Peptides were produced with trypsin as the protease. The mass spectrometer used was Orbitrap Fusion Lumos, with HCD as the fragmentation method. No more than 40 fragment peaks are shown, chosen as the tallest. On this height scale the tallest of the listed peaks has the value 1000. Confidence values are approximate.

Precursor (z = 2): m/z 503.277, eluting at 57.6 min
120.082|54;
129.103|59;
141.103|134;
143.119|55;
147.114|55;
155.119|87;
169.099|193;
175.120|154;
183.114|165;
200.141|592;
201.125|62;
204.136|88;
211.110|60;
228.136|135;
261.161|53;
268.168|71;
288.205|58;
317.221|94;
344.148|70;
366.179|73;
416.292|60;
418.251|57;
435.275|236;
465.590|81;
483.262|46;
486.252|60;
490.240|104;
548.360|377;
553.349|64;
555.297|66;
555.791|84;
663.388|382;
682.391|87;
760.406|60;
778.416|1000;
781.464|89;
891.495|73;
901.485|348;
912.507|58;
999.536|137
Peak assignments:
120.08 → F immonium
175.12 → y1
200.14 → a2
211.11 → b2-NH3
228.14 → b2
261.16 → internal-IF
288.21 → y2
344.15 → internal-LDD
418.25 → y3-NH3
435.28 → y3
548.36 → y4
663.39 → y5
760.41 → y6-H2O
778.42 → y6
891.50 → y7
Top hit: NLDDIFLR
Confidence: high
Chemical formula: C45H72N12O14
Monoisotopic mass: 1004.5291 Da
Bond coverage: 7 of 7
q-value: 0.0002
Measured neutral mass: 1004.539 Da
Stretches of unproven order: none
Likely interfering peptide: IPAVQSMVEHVLGK/3 at m/z 503.29, with y1 147.11, y2 204.14, y3 317.22, y4 416.29, y5 553.35, y6 682.39, y7 781.46, y8 912.51, y9 999.54